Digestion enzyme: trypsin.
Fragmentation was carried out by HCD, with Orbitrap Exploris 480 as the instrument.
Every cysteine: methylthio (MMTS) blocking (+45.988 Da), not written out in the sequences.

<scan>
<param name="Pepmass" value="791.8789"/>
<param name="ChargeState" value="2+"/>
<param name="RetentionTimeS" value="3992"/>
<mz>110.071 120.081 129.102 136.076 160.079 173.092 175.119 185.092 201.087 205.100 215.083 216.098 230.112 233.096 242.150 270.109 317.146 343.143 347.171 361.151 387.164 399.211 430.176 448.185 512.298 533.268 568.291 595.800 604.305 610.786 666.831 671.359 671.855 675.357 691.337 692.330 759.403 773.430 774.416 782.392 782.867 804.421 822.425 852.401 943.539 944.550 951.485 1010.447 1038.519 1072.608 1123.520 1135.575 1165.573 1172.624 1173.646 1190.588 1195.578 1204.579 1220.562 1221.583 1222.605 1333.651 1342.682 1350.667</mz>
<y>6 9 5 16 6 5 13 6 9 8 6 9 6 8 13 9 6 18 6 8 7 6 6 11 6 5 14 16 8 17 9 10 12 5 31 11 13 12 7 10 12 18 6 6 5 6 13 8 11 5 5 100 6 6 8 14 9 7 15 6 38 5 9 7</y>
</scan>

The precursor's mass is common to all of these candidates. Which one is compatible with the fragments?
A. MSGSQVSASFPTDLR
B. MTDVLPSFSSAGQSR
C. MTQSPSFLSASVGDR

Select C (MTQSPSFLSASVGDR).

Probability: 99%
Matched peaks: 175.119 = y1, 347.171 = y3, 533.268 = y5, 604.305 = y6, 691.337 = y7, 804.421 = y8, 951.485 = y9, 1038.519 = y10, 1135.575 = y11, 568.291 = y11(2+), 1222.605 = y12, 1350.667 = y13, 233.096 = b2, 361.151 = b3, 448.185 = b4, 666.831 = y13-18(2+), 215.083 = b2-18, 343.143 = b3-18, 430.176 = b4-18, 205.100 = a2, 185.092 = int. SP, 216.098 = int. QS, 230.112 = int. TQ, 317.146 = int. TQS, 120.081 = F immonium